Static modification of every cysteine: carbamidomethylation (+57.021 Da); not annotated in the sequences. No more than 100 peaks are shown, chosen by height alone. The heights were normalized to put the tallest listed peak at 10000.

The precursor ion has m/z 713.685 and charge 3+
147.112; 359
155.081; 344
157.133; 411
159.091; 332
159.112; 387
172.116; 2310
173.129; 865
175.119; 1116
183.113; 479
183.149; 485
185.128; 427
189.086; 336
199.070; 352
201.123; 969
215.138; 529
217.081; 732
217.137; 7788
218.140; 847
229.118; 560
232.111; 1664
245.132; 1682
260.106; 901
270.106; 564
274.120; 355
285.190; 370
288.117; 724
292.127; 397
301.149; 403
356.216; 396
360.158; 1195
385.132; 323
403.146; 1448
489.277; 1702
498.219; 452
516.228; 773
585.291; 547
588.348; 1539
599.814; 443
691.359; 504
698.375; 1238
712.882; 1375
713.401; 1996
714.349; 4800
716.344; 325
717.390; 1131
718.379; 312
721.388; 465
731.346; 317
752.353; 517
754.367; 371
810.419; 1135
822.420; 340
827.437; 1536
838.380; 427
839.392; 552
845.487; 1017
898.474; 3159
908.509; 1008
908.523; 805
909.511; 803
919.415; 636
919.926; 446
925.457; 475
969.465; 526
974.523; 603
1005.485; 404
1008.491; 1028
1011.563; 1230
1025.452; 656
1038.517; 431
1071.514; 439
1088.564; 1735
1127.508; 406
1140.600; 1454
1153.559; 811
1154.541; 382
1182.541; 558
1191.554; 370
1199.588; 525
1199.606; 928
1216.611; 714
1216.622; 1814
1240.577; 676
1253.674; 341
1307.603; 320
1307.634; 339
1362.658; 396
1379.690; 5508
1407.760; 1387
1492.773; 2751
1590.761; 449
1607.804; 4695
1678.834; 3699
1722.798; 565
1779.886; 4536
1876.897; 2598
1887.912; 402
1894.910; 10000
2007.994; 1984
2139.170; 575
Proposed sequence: MLDTADIYQNEKEVGSAVR, probability 0.99
Elemental formula: C90H147N25O33S | Matched intensity: 56% | Backbone bonds with an ion: 15 of 18 | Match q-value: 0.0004 | Protein: NADP-dependent oxidoreductase domain-containing protein (NEMVEDRAFT_v1g117787, A7SGW6) | Location: 49-67 | Species: Nematostella vectensis
Marked peaks: 175.119 y1, 489.277 y5, 588.348 y6, 717.390 y7, 845.487 y8, 974.523 y9, 1088.564 y10, 1216.622 y11, 1379.690 y12, 1492.773 y13, 1607.804 y14, 1678.834 y15, 1779.886 y16, 1894.910 y17, 2007.994 y18, 245.132 b2, 360.158 b3, 1199.606 y11-NH3, 599.814 y11-H2O(2+), 1362.658 y12-NH3, 1590.761 y14-NH3, 1876.897 y17-H2O, 217.137 a2, 189.086 internal DT-CO, 199.070 internal DT-H2O, 201.123 internal LD-CO, 217.081 internal DT, 229.118 internal LD, 270.106 internal DTA-H2O, 288.117 internal DTA, 292.127 internal YQ, 403.146 internal DTAD, 218.140 a2 M+1

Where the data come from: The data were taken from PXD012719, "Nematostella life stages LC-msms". The biological material was derived from Nematostella vectensis. The digesting enzyme was trypsin. Instrument for these spectra: Q Exactive. Charge deconvolution was applied to those fragments whose charge was readable.